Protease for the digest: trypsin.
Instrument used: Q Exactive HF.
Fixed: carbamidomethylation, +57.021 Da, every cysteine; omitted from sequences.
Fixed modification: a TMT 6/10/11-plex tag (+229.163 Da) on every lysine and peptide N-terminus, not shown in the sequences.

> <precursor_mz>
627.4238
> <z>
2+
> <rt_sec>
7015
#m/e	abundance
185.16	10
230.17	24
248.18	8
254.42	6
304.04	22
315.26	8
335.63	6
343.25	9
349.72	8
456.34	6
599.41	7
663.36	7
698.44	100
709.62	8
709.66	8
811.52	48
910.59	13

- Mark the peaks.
  - 343.25: b1
- 456.34: b2
- 698.44: b5
- 811.52: b6
- 910.59: b7
- 315.26: a1
- 230.17: cleaved tag

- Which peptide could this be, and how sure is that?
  {"LLGNAIVIVL": "99%"}

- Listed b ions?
  b1, b2, b5, b6 and b7.

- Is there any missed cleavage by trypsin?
  No missed sites.

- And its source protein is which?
  Hemoglobin subunit beta-2 (Hbb-b2, P02089), residues 106 to 115 (shared; other genes: 1).